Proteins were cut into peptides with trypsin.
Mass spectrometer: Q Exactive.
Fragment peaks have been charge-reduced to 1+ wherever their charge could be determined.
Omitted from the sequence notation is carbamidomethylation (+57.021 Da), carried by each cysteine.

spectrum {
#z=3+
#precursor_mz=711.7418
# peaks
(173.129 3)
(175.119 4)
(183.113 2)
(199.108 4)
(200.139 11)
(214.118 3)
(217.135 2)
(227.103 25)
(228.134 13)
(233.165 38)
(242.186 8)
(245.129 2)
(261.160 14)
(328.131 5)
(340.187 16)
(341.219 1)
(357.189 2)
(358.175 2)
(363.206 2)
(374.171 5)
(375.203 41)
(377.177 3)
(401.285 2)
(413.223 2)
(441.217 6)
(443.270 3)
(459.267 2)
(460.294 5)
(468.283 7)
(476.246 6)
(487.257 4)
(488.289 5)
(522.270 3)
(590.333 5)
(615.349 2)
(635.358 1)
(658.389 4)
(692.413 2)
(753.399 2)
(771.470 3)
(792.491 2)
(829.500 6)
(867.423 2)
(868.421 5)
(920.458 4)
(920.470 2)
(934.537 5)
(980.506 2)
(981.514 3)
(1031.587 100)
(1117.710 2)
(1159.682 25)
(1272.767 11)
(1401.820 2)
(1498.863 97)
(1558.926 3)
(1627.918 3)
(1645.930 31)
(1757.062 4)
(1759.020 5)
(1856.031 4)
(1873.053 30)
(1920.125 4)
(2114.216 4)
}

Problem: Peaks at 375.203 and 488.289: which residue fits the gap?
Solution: Taking the difference yields 113.086, in agreement with leucine or isoleucine (L/I), residue mass 113.084.

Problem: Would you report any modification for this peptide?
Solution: No, there is none to report.

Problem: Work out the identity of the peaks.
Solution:
m/z 175.119: y(1)
m/z 199.108: int. PE-28
m/z 200.139: int. IN-28
m/z 217.135: int. FP-28
m/z 227.103: int. PE
m/z 228.134: int. IN
m/z 233.165: a(2)
m/z 242.186: int. IK
m/z 245.129: int. FP
m/z 261.160: b(2)
m/z 340.187: int. PEI
m/z 341.219: int. INL
m/z 357.189: b(3)-18
m/z 358.175: b(3)-17
m/z 374.171: int. FPE
m/z 375.203: b(3)
m/z 401.285: y(3)
m/z 460.294: a(4)
m/z 468.283: int. PEIK
m/z 487.257: int. LFPE
m/z 488.289: b(4)
m/z 635.358: b(5)
m/z 658.389: y(5)
m/z 771.470: y(6)
m/z 934.537: y(7)
m/z 1031.587: y(8)
m/z 1159.682: y(9)
m/z 1272.767: y(10)
m/z 1401.820: y(11)
m/z 1498.863: y(12)
m/z 1627.918: y(13)-18
m/z 1645.930: y(13)
m/z 1759.020: y(14)
m/z 1856.031: y(15)-17
m/z 1873.053: y(15)

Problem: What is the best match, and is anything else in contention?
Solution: FINLFPEIKPYIQEILR
Est. probability: 99%